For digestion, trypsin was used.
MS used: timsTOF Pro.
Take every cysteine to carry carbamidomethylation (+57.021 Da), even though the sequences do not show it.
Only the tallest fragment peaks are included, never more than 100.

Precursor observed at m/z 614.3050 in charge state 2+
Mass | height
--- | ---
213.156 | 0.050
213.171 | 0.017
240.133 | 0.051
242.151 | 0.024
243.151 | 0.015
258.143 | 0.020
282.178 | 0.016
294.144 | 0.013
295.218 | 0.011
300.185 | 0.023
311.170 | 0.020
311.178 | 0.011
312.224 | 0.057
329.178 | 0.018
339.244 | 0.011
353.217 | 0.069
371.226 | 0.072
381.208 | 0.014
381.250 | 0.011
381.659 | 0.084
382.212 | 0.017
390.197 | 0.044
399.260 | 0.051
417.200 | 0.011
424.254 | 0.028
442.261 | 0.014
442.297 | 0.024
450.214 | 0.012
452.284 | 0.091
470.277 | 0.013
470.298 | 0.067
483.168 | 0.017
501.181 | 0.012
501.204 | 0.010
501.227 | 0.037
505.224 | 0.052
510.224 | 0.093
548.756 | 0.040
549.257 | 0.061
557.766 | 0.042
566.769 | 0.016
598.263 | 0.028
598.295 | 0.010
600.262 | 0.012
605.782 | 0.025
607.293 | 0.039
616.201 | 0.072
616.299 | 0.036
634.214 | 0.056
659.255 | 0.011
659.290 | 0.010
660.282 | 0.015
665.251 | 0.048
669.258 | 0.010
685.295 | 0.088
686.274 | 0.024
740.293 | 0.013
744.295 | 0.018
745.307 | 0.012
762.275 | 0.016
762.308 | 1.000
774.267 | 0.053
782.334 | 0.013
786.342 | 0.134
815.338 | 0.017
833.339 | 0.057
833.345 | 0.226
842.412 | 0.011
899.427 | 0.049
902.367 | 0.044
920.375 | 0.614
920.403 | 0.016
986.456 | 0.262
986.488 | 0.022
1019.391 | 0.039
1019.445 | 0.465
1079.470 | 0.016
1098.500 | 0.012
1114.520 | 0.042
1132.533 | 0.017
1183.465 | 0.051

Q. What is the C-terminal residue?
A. The residue is lysine (K).

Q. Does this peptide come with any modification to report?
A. No.

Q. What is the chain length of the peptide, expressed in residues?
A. 11 residues long.

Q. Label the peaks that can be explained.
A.
242.15: b2
311.17: b3-H2O
329.18: b3
381.21: y3
424.25: b4-H2O
442.26: b4
450.21: y8²⁺
548.76: y10-H2O²⁺
549.26: y10-NH3²⁺
557.77: y10²⁺
598.26: y5
605.78: precursor-NH3²⁺
685.30: y6
786.34: y7
899.43: y8
986.46: y9
1114.52: y10

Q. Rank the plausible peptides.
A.
1. IQSLTSGCAYK (secure)